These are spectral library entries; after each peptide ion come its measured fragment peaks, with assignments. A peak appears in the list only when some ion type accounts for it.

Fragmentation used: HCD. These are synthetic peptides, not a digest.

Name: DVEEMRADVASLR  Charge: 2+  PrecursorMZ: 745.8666
175.119 (39%) [y1]  187.108 (8%) [a2]  215.103 (8%) [b2]  271.178 (5%) [y2-NH3]
288.202 (4%) [y2]  375.235 (4%) [y3]  446.275 (5%) [y4]  509.776 (42%) [y9(2+)]
545.341 (59%) [y5]  574.297 (28%) [y10(2+)]  630.311 (5%) [y11-NH3(2+)]  638.822 (4%) [y11(2+)]
639.326 (5%) [y11(2+) iso1]  660.373 (6%) [y6]  688.353 (100%) [y12(2+)]  731.405 (13%) [y7]
736.863 (37%) [p-H2O(2+)]  737.358 (78%) [p-NH3(2+)]  760.341 (6%) [b6]  870.486 (8%) [y8-NH3]
946.391 (52%) [b8]  1001.537 (6%) [y9-NH3]  1045.461 (6%) [b9]  1116.515 (8%) [b10]
1203.551 (5%) [b11]
ID confidence: 99%

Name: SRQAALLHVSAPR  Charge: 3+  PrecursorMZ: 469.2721
110.071 (52%) [imm H]  175.119 (6%) [y1]  209.140 (4%) [internal HV-CO]  237.134 (5%) [internal HV]
251.150 (3%) [internal LH]  255.145 (7%) [y2-NH3]  272.173 (4%) [y2]  314.181 (6%) [b6(2+)]
333.688 (67%) [y6(2+)]  343.209 (8%) [y3]  370.723 (3%) [b7(2+)]  390.231 (8%) [y7(2+)]
430.241 (100%) [y4]  439.254 (86%) [b8(2+)]  443.241 (3%) [b4]  463.273 (7%) [p-H2O(3+)]
463.598 (12%) [p-NH3(3+)]  488.788 (25%) [b9(2+)]  514.275 (14%) [b5]  523.299 (3%) [b10-H2O(2+)]
529.309 (97%) [y5]  532.303 (7%) [b10(2+)]  558.818 (4%) [b11-H2O(2+)]  573.326 (3%) [y11-NH3(2+)]
581.834 (3%) [y11(2+)]  599.366 (5%) [a6]  627.358 (44%) [b6]  666.368 (34%) [y6]
712.449 (14%) [a7]  740.441 (97%) [b7]  779.453 (5%) [y7]  877.498 (3%) [b8]
ID confidence: 99%